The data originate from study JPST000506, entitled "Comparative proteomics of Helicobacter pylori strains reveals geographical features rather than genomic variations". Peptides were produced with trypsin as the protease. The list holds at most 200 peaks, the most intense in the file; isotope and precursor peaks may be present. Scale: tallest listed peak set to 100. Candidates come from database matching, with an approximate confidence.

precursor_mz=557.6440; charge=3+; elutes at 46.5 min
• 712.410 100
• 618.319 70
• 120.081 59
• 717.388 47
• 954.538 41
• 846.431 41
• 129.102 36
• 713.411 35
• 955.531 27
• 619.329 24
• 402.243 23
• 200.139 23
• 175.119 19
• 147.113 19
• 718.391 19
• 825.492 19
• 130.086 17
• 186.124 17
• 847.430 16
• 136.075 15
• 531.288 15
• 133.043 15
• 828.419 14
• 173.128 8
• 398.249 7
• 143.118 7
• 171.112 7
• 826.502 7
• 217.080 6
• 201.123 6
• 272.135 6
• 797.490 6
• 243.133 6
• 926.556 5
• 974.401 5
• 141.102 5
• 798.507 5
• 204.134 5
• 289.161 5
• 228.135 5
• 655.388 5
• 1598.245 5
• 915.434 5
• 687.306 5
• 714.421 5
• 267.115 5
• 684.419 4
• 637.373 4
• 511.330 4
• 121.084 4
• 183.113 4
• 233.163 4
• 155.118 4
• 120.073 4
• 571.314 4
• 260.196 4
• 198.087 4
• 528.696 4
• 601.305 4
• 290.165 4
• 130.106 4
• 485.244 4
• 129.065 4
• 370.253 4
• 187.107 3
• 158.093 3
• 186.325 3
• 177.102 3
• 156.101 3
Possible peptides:
#1 [+57.0215]-RIALGSGLEVSEINR 0.60
Neutral mass: 1669.910 Da
Fragment annotation: 143.118 is internal-LG-CO | 158.093 is y1-NH3 | 171.112 is internal-LG | 175.119 is y1 | 187.107 is internal-VS | 200.139 is internal-IN-CO | 217.080 is internal-SE | 228.135 is internal-IN | 243.133 is internal-LE | 272.135 is y2-NH3 | 289.161 is y2 | 370.253 is a3 | 398.249 is b3 | 402.243 is y3 | 511.330 is b4 | 531.288 is y4 | 618.319 is y5 | 637.373 is b6-H2O | 655.388 is b6 | 684.419 is a7 | 712.410 is b7 | 713.411 is b7 13C | 714.421 is b7 13C2 | 717.388 is y6 | 718.391 is y6 13C | 825.492 is b8 | 826.502 is b8 13C | 828.419 is y7-H2O | 846.431 is y7 | 847.430 is y7 13C | 954.538 is b9